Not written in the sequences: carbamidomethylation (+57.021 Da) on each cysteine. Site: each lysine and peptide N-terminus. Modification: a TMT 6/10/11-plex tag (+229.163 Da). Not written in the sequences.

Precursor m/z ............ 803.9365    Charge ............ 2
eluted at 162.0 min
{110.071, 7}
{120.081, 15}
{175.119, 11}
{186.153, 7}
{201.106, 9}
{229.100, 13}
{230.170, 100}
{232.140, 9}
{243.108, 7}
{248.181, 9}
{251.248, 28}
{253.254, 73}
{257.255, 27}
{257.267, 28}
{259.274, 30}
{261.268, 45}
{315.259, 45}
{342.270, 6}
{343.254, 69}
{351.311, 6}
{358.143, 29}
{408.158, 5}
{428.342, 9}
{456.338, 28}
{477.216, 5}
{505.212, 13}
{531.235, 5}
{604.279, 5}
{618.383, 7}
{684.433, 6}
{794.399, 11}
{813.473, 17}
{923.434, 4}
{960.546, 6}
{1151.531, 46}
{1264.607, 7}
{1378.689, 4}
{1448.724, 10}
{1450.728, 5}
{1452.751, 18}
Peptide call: LIPMEFVNQMR
How sure: 99%
Modified residues: only the fixed ones; Chemical formula: C69[13C]4H120N17[15N]O18S2; Precursor mass error: +0.7 ppm; Explained intensity: 55%; Bonds covered: 6 of 10; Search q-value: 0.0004; Protein: ATP-citrate synthase (MGAL_10B008351, A0A8B6DV70); Taxon: Mytilus galloprovincialis; Observed mass: 1605.858 Da
Assignments:
{110.071, 7} [?]
{120.081, 15} [immonium F]
{175.119, 11} [y(1)]
{186.153, 7} [?]
{201.106, 9} [?]
{229.100, 13} [?]
{230.170, 100} [cleaved tag]
{232.140, 9} [?]
{243.108, 7} [?]
{248.181, 9} [?]
{251.248, 28} [?]
{253.254, 73} [?]
{257.255, 27} [?]
{257.267, 28} [?]
{259.274, 30} [?]
{261.268, 45} [?]
{315.259, 45} [a(1)]
{342.270, 6} [?]
{343.254, 69} [b(1)]
{351.311, 6} [?]
{358.143, 29} [int(PME)]
{408.158, 5} [int(MEF)]
{428.342, 9} [a(2)]
{456.338, 28} [b(2)]
{477.216, 5} [?]
{505.212, 13} [int(PMEF)]
{531.235, 5} [y(4)-17]
{604.279, 5} [int(PMEFV)]
{618.383, 7} [?]
{684.433, 6} [b(4)]
{794.399, 11} [y(6)]
{813.473, 17} [b(5)]
{923.434, 4} [y(7)]
{960.546, 6} [b(6)]
{1151.531, 46} [y(9)]
{1264.607, 7} [y(10)]
{1378.689, 4} [?]
{1448.724, 10} [?]
{1450.728, 5} [?]
{1452.751, 18} [?]

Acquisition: Sample source (organism): Mytilus galloprovincialis. Recorded for this sample: material: oocytes; multiplexed conditions: seawater control, DMSO 1.5 M, ethylene glycol 1.5 M, each cryoprotectant with flash freezing or monitored slow freezing; fraction: 8. Peptides were generated by digestion with trypsin. Data acquired on LTQ Orbitrap Elite.